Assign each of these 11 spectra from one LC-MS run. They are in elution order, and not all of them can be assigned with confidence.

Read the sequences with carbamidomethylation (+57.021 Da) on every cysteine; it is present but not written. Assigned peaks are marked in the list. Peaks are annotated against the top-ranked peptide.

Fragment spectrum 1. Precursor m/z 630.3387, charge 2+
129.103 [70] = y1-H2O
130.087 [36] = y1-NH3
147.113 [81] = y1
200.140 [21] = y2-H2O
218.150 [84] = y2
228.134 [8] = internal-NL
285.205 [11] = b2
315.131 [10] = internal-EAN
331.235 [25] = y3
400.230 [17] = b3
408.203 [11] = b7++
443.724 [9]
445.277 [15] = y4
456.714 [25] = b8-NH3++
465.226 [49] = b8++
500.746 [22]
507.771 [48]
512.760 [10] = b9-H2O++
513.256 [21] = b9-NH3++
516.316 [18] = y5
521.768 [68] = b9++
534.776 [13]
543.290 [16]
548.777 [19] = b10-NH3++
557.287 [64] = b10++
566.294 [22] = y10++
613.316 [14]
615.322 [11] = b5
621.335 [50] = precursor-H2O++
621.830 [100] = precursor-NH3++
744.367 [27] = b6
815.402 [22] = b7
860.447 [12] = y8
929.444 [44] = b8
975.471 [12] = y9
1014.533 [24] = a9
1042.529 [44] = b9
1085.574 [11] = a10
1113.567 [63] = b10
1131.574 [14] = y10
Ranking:
1. KRDSQEANLAK: very high
Precursor error: -0.1 ppm
Taxon: Mus musculus

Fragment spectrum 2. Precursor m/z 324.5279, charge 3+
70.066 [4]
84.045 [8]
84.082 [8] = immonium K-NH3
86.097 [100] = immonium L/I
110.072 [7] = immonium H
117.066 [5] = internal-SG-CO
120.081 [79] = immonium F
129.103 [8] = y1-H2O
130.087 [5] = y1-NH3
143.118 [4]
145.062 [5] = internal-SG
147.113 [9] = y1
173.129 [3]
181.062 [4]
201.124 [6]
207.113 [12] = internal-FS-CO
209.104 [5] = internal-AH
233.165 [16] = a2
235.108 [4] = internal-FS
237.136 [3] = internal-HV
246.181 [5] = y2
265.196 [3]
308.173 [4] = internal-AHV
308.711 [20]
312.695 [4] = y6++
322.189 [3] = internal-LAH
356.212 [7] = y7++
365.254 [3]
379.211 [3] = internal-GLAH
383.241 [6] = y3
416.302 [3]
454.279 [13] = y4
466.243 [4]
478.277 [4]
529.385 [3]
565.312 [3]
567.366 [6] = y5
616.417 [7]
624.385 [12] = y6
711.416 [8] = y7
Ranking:
1. LFSGLAHVK: very high
Precursor error: +1.9 ppm
Taxon: Mus musculus

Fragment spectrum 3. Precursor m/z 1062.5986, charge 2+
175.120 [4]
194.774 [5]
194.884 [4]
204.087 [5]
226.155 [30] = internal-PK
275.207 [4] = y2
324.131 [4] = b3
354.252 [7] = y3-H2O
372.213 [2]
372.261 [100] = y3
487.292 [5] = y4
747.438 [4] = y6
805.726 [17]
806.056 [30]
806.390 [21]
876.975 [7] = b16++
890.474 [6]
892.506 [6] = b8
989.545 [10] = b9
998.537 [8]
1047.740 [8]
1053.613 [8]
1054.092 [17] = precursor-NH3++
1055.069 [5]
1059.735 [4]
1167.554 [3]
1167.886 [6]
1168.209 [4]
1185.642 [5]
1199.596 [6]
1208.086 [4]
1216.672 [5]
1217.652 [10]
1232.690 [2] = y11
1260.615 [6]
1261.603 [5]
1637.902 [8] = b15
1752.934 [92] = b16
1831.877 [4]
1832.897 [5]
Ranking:
1. GHEVTVLRPSTSIFLDPKK: high
Precursor error: +4.1 ppm
Taxon: Mus musculus

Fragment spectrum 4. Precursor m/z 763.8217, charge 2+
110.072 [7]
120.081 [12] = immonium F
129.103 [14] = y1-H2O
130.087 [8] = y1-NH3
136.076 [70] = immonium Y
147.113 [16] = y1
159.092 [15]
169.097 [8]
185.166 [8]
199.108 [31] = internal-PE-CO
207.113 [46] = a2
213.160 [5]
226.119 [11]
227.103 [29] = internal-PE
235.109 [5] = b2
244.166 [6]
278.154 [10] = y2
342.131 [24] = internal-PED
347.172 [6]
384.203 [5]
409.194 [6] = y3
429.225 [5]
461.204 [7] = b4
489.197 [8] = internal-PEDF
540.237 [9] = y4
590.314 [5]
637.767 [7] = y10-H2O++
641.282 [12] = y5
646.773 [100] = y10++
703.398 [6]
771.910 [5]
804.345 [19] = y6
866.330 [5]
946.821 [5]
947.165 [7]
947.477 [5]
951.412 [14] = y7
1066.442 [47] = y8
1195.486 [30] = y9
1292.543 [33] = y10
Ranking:
1. AYPEDFYTMMMK: very high
Precursor error: -0.2 ppm
Taxon: Mus musculus

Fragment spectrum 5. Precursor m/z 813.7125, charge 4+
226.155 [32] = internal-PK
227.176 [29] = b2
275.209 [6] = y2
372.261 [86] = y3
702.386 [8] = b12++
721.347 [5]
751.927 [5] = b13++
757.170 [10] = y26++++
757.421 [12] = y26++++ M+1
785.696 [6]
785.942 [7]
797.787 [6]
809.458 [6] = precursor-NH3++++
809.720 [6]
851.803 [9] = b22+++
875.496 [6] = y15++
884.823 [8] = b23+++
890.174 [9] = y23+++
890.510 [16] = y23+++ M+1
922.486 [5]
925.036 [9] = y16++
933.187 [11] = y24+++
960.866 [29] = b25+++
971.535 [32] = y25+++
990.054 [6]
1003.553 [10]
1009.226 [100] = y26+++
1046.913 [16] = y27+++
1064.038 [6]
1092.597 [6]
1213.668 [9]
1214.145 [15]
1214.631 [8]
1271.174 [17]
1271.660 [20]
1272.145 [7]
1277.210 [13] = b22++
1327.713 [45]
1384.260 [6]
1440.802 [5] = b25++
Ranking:
1. IILDELVQRGHEVTVLRPSAYYVLDPKK: high
Precursor error: +4.0 ppm

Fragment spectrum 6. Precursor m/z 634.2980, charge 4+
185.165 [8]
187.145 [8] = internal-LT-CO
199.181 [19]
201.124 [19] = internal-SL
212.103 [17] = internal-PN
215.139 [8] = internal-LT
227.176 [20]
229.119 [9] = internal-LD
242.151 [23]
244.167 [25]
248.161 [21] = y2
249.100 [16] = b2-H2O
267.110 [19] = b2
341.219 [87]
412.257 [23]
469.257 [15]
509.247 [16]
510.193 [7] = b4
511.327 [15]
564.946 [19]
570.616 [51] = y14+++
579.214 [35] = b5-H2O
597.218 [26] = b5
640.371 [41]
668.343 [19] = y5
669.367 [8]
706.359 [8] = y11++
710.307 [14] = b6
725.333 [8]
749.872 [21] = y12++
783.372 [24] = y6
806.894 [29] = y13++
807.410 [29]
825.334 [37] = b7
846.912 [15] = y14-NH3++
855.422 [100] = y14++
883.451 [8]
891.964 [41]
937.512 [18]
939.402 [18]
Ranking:
1. EHQDSLDPNSPRDFIDCFLTK: very high
Precursor error: +3.4 ppm
Taxon: Mus musculus

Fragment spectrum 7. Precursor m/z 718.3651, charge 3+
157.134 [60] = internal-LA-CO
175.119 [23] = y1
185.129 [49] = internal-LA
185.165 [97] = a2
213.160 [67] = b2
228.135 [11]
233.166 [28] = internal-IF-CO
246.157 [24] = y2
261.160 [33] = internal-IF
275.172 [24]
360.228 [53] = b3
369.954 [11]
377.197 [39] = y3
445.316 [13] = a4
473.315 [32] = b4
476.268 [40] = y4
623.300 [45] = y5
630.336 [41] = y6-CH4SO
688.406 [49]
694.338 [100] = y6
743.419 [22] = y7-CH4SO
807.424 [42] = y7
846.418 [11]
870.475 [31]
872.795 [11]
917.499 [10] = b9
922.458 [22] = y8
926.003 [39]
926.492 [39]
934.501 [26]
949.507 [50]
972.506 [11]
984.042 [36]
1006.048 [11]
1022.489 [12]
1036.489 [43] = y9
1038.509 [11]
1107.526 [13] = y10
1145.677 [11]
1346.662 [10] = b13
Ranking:
1. VIFLVNSGSEANDLAM[Oxidation]VMAR: very high
Precursor error: +3.6 ppm
Taxon: Mus musculus

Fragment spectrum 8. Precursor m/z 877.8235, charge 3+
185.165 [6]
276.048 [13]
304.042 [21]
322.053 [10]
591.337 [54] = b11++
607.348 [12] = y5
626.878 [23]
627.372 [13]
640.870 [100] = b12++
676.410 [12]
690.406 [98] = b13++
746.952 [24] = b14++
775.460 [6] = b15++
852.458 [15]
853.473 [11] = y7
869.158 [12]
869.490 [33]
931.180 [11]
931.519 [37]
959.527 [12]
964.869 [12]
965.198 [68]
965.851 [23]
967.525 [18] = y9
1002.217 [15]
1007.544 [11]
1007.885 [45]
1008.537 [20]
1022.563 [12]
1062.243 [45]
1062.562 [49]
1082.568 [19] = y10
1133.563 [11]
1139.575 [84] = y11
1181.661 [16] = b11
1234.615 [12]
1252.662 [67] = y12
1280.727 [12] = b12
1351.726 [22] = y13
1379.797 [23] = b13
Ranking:
1. KGILERLNAGEVVIGDGGFVFALEK: high
Precursor error: +2.1 ppm

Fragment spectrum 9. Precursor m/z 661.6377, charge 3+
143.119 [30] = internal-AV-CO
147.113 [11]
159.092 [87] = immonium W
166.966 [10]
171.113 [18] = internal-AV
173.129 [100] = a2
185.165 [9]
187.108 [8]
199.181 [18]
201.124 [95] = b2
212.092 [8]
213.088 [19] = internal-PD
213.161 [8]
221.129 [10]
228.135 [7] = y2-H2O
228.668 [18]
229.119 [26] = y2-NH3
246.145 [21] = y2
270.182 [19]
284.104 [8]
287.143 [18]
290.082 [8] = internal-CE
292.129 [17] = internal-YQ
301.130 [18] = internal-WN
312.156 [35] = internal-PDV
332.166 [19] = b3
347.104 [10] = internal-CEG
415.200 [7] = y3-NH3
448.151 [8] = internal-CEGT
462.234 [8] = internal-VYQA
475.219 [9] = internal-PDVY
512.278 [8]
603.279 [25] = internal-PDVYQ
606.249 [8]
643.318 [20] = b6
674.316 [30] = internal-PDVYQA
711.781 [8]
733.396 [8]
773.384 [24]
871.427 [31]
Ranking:
1. SLMPDVYQAVCEGTWNL: high
Precursor error: -0.1 ppm
Taxon: Mus musculus

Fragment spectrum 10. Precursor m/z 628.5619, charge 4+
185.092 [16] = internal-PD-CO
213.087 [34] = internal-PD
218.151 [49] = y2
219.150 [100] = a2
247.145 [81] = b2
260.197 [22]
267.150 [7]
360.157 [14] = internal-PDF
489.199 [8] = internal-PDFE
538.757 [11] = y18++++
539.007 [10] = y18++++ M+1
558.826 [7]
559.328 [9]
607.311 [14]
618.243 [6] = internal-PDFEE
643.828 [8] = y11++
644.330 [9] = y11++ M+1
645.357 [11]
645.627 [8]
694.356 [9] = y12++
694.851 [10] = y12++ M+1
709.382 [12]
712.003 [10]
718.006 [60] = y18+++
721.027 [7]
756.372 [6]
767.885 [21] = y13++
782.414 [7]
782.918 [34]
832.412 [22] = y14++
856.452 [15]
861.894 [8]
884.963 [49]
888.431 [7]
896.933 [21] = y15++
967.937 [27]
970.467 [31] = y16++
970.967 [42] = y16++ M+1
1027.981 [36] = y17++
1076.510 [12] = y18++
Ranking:
1. FVIPDFEEFTGHVDRIFEDAK: very high
Precursor error: +2.7 ppm
Taxon: Mus musculus

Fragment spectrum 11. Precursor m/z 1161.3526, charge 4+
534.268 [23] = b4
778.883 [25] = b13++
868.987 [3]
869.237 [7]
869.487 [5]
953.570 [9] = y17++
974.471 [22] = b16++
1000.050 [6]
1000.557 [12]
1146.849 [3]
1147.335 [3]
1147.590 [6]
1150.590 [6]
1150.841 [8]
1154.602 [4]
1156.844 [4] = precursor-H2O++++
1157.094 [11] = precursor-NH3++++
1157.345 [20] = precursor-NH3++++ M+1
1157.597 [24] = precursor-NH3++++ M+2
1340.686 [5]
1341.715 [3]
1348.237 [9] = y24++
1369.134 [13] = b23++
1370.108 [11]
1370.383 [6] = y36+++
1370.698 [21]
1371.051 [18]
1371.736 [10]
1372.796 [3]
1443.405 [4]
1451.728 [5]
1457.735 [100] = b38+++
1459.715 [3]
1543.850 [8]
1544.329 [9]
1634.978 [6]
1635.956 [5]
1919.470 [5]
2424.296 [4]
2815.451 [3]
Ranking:
1. RYVDSQRHTIQGDYIDTMEEIADLVGVRPNILPLVFTDPR: low

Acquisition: The origin of the sample is Mus musculus. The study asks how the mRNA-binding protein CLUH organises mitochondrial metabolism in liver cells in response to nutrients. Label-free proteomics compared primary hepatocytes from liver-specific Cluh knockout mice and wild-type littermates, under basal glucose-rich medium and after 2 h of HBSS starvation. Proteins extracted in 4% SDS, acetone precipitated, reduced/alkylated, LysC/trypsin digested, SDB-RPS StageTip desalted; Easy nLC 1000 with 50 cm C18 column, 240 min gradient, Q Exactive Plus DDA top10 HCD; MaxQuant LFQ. Recorded for this sample: material: primary hepatocytes; genotype: liver-specific Cluh knockout. Proteolytic enzyme: trypsin. The method of fragmentation was HCD.